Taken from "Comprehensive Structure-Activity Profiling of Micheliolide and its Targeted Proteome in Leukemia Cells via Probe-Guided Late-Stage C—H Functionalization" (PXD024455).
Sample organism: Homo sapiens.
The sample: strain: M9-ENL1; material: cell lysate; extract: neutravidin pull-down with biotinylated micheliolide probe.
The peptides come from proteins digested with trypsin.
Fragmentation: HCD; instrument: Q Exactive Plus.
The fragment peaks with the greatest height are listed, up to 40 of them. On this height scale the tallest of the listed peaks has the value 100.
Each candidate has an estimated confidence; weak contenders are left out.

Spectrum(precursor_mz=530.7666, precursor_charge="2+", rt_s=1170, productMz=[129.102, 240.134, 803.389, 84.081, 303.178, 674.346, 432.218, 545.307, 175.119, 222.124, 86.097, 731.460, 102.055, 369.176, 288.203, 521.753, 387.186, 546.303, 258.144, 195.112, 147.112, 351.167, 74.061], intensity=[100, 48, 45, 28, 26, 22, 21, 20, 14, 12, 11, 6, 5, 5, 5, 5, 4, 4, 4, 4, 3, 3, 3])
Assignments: y1 (175.119), y2 (303.178), y3 (432.218), y4 (545.307), y5 (674.346), y6 (803.389), b2 (258.144), b3 (387.186), b2-H2O (240.134), b3-H2O (369.176), a1 (102.055), K-NH3 immonium (84.081), L/I immonium (86.097)
Top hit: EKEELEQR [0.90]
PTMs: none; Formula: C43H73N13O18; Calculated monoisotopic mass: 1059.5197 Da; Mass error: -0.9 ppm; Intensity explained: 64%; Bonds covered: 6 of 7